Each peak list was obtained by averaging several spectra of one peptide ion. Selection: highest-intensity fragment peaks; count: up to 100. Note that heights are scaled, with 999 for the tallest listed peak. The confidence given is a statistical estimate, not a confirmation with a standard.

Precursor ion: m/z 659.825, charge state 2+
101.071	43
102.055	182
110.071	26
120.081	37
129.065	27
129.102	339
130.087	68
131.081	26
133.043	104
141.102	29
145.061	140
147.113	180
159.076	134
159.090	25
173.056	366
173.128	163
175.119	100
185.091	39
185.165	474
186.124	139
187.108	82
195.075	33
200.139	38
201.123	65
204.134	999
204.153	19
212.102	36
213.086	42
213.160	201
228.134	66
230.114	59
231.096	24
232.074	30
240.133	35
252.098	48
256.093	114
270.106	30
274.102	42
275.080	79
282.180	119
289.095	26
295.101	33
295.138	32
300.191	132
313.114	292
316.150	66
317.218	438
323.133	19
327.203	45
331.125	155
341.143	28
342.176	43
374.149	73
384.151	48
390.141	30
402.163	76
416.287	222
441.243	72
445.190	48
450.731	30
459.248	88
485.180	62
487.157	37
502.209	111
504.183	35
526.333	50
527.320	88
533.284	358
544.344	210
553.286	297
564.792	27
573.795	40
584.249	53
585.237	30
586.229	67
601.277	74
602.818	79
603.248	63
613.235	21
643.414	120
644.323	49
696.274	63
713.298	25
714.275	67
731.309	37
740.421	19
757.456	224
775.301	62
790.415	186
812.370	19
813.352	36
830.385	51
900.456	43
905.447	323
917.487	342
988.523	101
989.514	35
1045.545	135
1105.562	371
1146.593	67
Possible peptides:
#1 [+43.0058]-ETGAC[+57.0215]NVQVIGK (near certain)
Mods: carbamylation on the N-terminus and carbamidomethylation on C5
Chemical formula: C53H91N17O20S
Explained intensity: 68%
Backbone bonds with an ion: 11 of 11
Protein: RNA-binding protein YhbY (yhbY, P0AGK4)
Residues: 69-80
Residues whose order the peaks leave open: none
Fragment assignments: y2 (204.134), int. VI-CO (185.165), y3 (317.218), b1 (173.056), y8 (917.487), y1-H2O (129.102), b3-H2O (313.114), y7 (757.456), y4 (416.287), y5 (544.344), int. VI (213.160), E immonium (102.055), y1 (147.113), b3 (331.125), a1 (145.061), y2-H2O (186.124), y10 (1045.545), int. TG (159.076), y3-NH3 (300.191), y6 (643.414), b2-H2O (256.093), int. C[+57.0215]NVQ (502.209), C(cam) immonium (133.043), y9 (988.523), y5-NH3 (527.320), y8(2+) (459.248), y2-NH3 (187.108), int. C[+57.0215]N (275.080), b4 (402.163), int. C[+57.0215]NV (374.149), int. NVQV (441.243), y1-NH3 (130.087), y11 (1146.593), int. VQ (228.134), b7 (775.301), int. TGA (230.114), int. AC[+57.0215]NV (445.190), b4-H2O (384.151), int. VQV (327.203), Q immonium (101.071), y8-NH3 (900.456), int. NVQ (342.176), b2 (274.102), y11(2+) (573.795), int. VQ-CO (200.139), int. TGA-H2O (212.102), y9 13C (989.514), int. AC[+57.0215] (232.074), y8-NH3(2+) (450.731), int. TGAC[+57.0215] (390.141), y11-H2O(2+) (564.792), int. GA (129.065), int. GAC[+57.0215] (289.095), int. TG-CO (131.081)

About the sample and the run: Organism of origin: Escherichia coli. For these spectra the fragmentation method was HCD.